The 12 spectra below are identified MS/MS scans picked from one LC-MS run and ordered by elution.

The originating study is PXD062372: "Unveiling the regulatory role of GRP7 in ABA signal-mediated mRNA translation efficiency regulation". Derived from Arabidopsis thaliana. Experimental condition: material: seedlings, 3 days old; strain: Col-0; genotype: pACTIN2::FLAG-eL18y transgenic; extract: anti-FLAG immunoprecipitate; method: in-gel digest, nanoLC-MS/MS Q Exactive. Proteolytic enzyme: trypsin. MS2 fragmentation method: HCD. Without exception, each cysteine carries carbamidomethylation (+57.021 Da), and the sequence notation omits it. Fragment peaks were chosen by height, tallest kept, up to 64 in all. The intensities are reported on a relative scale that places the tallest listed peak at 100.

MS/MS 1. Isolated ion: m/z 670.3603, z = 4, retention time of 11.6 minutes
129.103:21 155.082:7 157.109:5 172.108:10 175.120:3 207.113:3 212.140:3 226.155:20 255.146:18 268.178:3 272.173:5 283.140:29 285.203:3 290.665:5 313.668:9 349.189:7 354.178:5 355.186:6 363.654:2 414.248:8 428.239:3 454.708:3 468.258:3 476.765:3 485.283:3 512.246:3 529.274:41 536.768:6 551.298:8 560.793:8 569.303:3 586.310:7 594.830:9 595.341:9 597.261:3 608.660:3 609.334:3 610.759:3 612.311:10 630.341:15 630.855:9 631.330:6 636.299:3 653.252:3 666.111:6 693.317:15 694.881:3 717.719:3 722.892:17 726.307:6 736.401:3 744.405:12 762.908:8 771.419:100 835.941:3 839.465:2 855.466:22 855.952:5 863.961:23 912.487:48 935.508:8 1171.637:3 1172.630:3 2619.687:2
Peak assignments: 175.12 y1 +R | 272.17 y2 +P | 172.11 y3²⁺ +A | 485.28 y5 +AA | 935.51 y11 | 468.26 y11²⁺ | 594.83 y13²⁺ +PR | 722.89 y16²⁺ +GQA | 771.42 y17²⁺ +P | 863.96 y19²⁺ +GQ | 912.49 y20²⁺ +P | 608.66 y20³⁺ | 285.20 b2 +RK | 414.25 b3 +E | 529.27 b4 +D | 855.47 b7 +TPK | 428.24 b7²⁺ | 476.77 b8²⁺ +P | 569.30 b10²⁺ +GQ | 157.11 y1-H2O | 255.15 y2-NH3 | 1171.64 y13-NH3 | 762.91 y17-NH3²⁺ | 268.18 b2-NH3 | 512.25 b4-NH3 | 612.31 b5-H2O | 355.19 b6-H2O²⁺ | 560.79 b10-NH3²⁺ | 666.11 parent-NH3⁴⁺ | 155.08 internal PG | 226.16 internal PK | 283.14 internal PGQ | 354.18 internal PGQA
Candidates: {"RKEDTPKPGQPGQAPRPAGPGAAAAPR": "very strong, 99%"}
Modified residues: none; Formula: C114H188N40O35; Calculated monoisotopic mass: 2677.4161 Da; Bond coverage: 13 of 26

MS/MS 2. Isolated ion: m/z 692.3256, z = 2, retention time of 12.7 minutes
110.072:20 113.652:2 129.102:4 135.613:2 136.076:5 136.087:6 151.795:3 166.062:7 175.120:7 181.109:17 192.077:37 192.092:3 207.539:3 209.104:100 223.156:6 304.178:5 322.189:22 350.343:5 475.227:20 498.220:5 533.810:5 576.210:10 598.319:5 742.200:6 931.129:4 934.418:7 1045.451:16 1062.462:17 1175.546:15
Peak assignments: 175.12 y1 +R | 475.23 y4 +NGE | 934.42 y8 | 1062.46 y9 +Q | 1175.55 y10 +I | 209.10 b2 +AH | 322.19 b3 +I | 1045.45 y9-NH3 | 304.18 b3-H2O | 181.11 a2 | 110.07 imm. H
Candidates: {"AHIQMVNDNGER": "strong, 90%"}
Modified residues: none; Formula: C55H90N20O20S; Calculated monoisotopic mass: 1382.6361 Da; Bond coverage: 5 of 11

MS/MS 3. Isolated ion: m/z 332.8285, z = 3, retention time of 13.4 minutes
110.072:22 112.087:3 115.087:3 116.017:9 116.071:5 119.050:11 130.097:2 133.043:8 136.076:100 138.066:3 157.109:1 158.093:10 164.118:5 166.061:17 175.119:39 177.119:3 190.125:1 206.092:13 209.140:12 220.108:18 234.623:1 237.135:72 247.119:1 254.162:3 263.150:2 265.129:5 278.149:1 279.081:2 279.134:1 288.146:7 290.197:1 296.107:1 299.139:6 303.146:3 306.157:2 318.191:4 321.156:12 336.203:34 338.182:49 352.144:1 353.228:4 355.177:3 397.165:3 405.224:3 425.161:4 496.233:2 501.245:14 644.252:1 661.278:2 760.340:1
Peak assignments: 175.12 y1 +R | 338.18 y2 +Y | 501.25 y3 +Y | 661.28 y4 +C | 760.34 y5 +V | 237.14 b2 +VH | 336.20 b3 +V | 496.23 b4 +C | 157.11 y1-H2O | 158.09 y1-NH3 | 321.16 y2-NH3 | 644.25 y4-NH3 | 318.19 b3-H2O | 209.14 a2 | 397.17 internal HVC | 110.07 imm. H | 112.09 imm. R-NH3 | 133.04 imm. C(cam) | 136.08 imm. Y
Candidates: {"VHVCYYR": "very strong, 99%"}
Modified residues: only the fixed ones; Formula: C45H65N13O11S; Calculated monoisotopic mass: 995.4647 Da; Bond coverage: 5 of 6

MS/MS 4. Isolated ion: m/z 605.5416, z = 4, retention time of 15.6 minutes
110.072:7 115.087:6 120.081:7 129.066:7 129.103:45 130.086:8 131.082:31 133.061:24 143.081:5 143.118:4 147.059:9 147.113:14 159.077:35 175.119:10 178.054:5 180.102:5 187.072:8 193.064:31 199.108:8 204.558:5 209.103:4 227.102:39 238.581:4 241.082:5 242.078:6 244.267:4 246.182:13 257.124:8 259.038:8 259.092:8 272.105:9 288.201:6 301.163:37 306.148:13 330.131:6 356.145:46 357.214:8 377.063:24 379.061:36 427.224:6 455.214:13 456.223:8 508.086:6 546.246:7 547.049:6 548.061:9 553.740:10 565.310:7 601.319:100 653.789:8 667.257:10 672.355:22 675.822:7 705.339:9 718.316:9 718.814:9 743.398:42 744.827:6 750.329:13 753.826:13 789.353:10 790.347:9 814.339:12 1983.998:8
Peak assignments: 147.11 y1 +K | 246.18 y2 +V | 601.32 y5 +PEE | 301.16 y5²⁺ | 672.36 y6 +A | 743.40 y7 +A | 159.08 b2 +SA | 653.79 b13²⁺ | 718.32 b14²⁺ +E | 753.83 b15²⁺ +A | 789.35 b16²⁺ +A | 129.10 y1-H2O | 130.09 y1-NH3 | 357.21 y3-H2O | 744.83 b15-H2O²⁺ | 131.08 a2 | 330.13 internal EEA | 356.15 internal PEE | 455.21 internal PEEV | 718.81 b14²⁺ isotope
Candidates: {"SASSTKKDGEEGEEAAVAAPEEVK": "strong, 90%"}
Modified residues: none; Formula: C99H163N27O43; Calculated monoisotopic mass: 2418.1398 Da; Bond coverage: 10 of 23

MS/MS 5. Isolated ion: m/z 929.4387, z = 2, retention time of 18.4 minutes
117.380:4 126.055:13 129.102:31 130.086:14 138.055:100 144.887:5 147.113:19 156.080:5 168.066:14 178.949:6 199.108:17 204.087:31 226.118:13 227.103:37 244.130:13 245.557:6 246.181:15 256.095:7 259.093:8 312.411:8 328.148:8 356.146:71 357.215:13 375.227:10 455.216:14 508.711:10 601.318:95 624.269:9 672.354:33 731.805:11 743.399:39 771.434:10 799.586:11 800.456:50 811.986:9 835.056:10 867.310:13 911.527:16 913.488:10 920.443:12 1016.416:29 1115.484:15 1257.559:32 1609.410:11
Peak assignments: 147.11 y1 +K | 246.18 y2 +V | 375.23 y3 +E | 601.32 y5 +PE | 672.35 y6 +A | 743.40 y7 +A | 913.49 y9 +AV | 244.13 b2 +KD | 1016.42 b10 | 508.71 b10²⁺ | 1115.48 b11 +V | 1257.56 b13 +AA | 129.10 y1-H2O | 130.09 y1-NH3 | 357.22 y3-H2O | 226.12 b2-H2O | 227.10 b2-NH3 | 920.44 parent-H2O²⁺ | 259.09 internal EE | 356.15 internal PEE | 455.22 internal PEEV
Candidates: {"KDGEEGEEAAVAAPEEVK": "very strong, 99%"}
Modified residues: none; Formula: C77H124N20O33; Calculated monoisotopic mass: 1856.8640 Da; Bond coverage: 9 of 17

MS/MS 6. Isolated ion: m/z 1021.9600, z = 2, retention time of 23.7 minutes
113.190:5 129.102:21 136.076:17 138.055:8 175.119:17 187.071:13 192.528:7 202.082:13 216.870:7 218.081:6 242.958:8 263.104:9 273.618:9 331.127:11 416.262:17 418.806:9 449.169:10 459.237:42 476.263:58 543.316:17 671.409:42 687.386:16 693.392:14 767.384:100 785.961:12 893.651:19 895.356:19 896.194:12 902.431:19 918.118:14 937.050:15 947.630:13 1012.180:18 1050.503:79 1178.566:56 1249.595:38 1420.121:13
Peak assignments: 175.12 y1 +R | 476.26 y4 +PGF | 767.38 y6 +YQ | 1050.50 y9 +PAD | 1178.57 y11 +GA | 1249.60 y12 +A | 202.08 b3 +SGG | 331.13 b4 +E | 459.24 y4-NH3 | 187.07 internal GE | 136.08 imm. Y
Candidates: {"SGGEYGDKAGAPADYQPGFR": "strong, 90%"}
Modified residues: none; Formula: C89H127N25O31; Calculated monoisotopic mass: 2041.9130 Da; Bond coverage: 8 of 19

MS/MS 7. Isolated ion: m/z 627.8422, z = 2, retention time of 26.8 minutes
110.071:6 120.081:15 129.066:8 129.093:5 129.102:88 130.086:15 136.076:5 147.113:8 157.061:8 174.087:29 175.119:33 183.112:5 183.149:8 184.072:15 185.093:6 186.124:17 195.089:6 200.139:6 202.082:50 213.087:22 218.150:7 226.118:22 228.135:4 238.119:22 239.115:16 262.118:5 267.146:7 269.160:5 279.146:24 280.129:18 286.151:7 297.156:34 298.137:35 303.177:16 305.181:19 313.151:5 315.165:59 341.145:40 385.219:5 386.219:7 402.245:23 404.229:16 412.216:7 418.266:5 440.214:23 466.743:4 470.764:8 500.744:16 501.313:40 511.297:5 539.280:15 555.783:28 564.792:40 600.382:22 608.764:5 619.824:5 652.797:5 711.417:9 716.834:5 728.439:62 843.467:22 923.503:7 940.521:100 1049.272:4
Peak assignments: 175.12 y1 +R | 303.18 y2 +Q | 402.25 y3 +V | 501.31 y4 +V | 600.38 y5 +V | 728.44 y6 +Q | 843.47 y7 +D | 940.52 y8 +P | 470.76 y8²⁺ | 202.08 b2 +NS | 315.17 b3 +L | 412.22 b4 +P | 286.15 y2-NH3 | 385.22 y3-NH3 | 711.42 y6-NH3 | 184.07 b2-H2O | 297.16 b3-H2O | 298.14 b3-NH3 | 174.09 a2 | 185.09 internal PD-CO | 200.14 internal QV-CO | 213.09 internal PD | 228.14 internal QV | 341.15 internal PDQ | 440.21 internal PDQV | 539.28 internal PDQVV
Candidates: {"NSLPDQVVVQR": "very strong, 99%"}
Modified residues: none; Formula: C53H91N17O18; Calculated monoisotopic mass: 1253.6728 Da; Bond coverage: 9 of 10

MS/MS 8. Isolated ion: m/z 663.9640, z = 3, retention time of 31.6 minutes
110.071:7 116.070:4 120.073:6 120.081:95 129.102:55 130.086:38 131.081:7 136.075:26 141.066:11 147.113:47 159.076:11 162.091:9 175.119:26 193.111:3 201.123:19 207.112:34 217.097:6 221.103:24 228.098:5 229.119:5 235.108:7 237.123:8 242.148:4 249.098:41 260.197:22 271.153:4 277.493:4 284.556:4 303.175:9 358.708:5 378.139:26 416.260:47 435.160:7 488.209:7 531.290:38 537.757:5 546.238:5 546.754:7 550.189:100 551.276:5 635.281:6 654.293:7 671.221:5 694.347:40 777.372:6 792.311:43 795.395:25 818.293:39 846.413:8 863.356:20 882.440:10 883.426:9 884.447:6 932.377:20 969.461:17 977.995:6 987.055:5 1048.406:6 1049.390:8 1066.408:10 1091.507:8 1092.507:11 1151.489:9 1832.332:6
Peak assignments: 175.12 y1 +R | 303.18 y2 +Q | 416.26 y3 +L | 531.29 y4 +D | 694.35 y5 +Y | 795.40 y6 +T | 882.44 y7 +S | 969.46 y8 +S | 249.10 b2 +[Gln->pyro-Glu]-QH | 378.14 b3 +E | 435.16 b4 +G | 550.19 b5 +D | 792.31 b7 +LE | 863.36 b8 +A | 932.38 b9-H2O | 221.10 a2 | 131.08 internal AS-CO | 141.07 internal AS-H2O | 159.08 internal AS | 201.12 internal DL-CO | 229.12 internal DL | 242.15 internal LQ | 110.07 imm. H | 136.08 imm. Y
Candidates: {"[Gln->pyro-Glu]-QHEGDLEASASSTYDLQR": "very strong, 99%"}
Modified residues: cyclisation to pyroglutamate on the N-terminus; Formula: C82H124N24O34; Calculated monoisotopic mass: 1988.8712 Da; Bond coverage: 14 of 17

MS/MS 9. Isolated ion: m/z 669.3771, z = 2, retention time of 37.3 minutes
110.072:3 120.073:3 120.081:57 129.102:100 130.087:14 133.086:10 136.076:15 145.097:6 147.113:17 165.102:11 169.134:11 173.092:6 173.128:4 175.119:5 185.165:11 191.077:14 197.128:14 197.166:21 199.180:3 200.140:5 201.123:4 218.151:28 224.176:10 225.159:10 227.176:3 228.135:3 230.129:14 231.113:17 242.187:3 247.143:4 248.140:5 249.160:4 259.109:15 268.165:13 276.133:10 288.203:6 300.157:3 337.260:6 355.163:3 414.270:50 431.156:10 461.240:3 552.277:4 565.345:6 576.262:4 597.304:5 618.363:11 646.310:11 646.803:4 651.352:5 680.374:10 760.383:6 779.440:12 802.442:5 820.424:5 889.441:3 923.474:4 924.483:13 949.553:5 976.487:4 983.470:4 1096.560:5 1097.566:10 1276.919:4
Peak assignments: 147.11 y1 +K | 218.15 y2 +A | 414.27 y4 +PV | 618.36 y6 +GF | 820.42 y8 +SD | 983.47 y9 +Y | 1096.56 y10 +L | 242.19 b2 +KL | 924.48 b8 | 129.10 y1-H2O | 130.09 y1-NH3 | 200.14 y2-H2O | 201.12 y2-NH3 | 224.18 b2-H2O | 225.16 b2-NH3 | 337.26 b3-H2O | 760.38 b7-NH3 | 268.17 internal PVA | 120.08 imm. F | 136.08 imm. Y
Candidates: {"KLLYSDGFPVAK": "very strong, 99%"}
Modified residues: none; Formula: C64H100N14O17; Calculated monoisotopic mass: 1336.7391 Da; Bond coverage: 7 of 11

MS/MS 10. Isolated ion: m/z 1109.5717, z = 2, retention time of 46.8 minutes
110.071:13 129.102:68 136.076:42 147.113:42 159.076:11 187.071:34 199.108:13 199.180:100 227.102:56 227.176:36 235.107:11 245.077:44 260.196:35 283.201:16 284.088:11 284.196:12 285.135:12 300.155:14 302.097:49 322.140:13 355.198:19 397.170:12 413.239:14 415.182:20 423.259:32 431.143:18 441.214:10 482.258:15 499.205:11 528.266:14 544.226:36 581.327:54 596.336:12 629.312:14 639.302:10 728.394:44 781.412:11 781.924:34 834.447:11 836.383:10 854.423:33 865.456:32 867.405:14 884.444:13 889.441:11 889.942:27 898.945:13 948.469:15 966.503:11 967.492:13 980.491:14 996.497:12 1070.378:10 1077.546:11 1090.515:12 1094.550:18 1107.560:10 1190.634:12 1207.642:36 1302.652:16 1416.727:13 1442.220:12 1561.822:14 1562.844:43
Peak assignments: 147.11 y1 +K | 260.20 y2 +I | 423.26 y3 +Y | 581.33 y5 +SA | 728.39 y6 +F | 865.46 y7 +H | 966.50 y8 +T | 1094.55 y9 +Q | 1207.64 y10 +L | 1561.82 y13 +PEK | 781.41 y13²⁺ | 996.50 y17²⁺ | 227.18 b2 +LL | 284.20 b3 +G | 413.24 b4 +E | 528.27 b5 +D | 129.10 y1-H2O | 1077.55 y9-NH3 | 1190.63 y10-NH3 | 639.30 b6-H2O | 1107.56 b10-NH3 | 854.42 b15-NH3²⁺ | 889.44 b16-H2O²⁺ | 889.94 b16-NH3²⁺ | 199.18 a2 | 159.08 internal SA | 187.07 internal GE | 199.11 internal EP-CO | 227.10 internal EP | 235.11 internal FS | 245.08 internal ED | 284.09 internal GED-H2O | 285.14 internal HF | 300.16 internal LGE | 302.10 internal GED | 322.14 internal SAY | 355.20 internal PEK | 415.18 internal LGED | 431.14 internal GEDE | 596.34 internal PEKLQ | 110.07 imm. H | 136.08 imm. Y
Candidates: {"LLGEDEPEKLQTHFSAYIK": "very strong, 99%"}
Modified residues: none; Formula: C101H156N24O32; Calculated monoisotopic mass: 2217.1317 Da; Bond coverage: 14 of 18

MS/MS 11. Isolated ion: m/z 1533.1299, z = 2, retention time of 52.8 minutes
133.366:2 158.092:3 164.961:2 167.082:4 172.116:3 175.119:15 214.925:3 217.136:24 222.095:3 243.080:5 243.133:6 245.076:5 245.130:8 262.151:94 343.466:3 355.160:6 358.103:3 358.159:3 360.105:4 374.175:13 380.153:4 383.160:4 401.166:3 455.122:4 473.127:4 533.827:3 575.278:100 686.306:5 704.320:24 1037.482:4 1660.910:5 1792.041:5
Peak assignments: 175.12 y1 +R | 262.15 y2 +S | 575.28 y5 +PTD | 704.32 y6 +E | 1037.48 y9 +FSV | 245.13 b2 +ML | 374.18 b3 +E | 158.09 y1-NH3 | 686.31 y6-H2O | 217.14 a2 | 243.13 internal LE | 245.08 internal DE | 360.11 internal DDE | 401.17 internal PTDS
Candidates: {"MLEMDDEYEGNVEATGEDFSVEPTDSR": "strong, 90%"}
Modified residues: none; Formula: C126H189N31O54S2; Calculated monoisotopic mass: 3064.2438 Da; Bond coverage: 7 of 26

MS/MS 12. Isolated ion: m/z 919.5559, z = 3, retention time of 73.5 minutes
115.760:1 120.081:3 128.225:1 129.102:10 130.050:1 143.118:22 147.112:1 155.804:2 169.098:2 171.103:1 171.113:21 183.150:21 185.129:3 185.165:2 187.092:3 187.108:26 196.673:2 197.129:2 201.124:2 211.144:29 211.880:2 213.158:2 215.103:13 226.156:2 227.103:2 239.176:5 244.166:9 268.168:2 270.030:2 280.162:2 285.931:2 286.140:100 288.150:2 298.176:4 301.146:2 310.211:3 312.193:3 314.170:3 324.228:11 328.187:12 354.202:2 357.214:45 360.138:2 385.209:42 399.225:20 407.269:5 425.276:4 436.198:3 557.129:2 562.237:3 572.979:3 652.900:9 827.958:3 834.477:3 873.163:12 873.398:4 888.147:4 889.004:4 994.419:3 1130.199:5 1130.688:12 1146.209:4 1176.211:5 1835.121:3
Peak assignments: 147.11 y1 +K | 244.17 y2 +P | 1130.20 y20²⁺ | 171.11 b2 +AV | 286.14 b3 +D | 385.21 b4 +V | 129.10 y1-H2O | 226.16 y2-H2O | 143.12 a2 | 357.21 a4 | 310.21 internal VIP | 312.19 internal LTP | 314.17 internal VDV | 324.23 internal IPL | 328.19 internal DVI | 425.28 internal PLLT
Candidates: {"AVDVIPLLTPIVLDKIEQVIQSKPK": "strong, 90%"}
Modified residues: none; Formula: C128H222N30O36; Calculated monoisotopic mass: 2755.6463 Da; Bond coverage: 6 of 24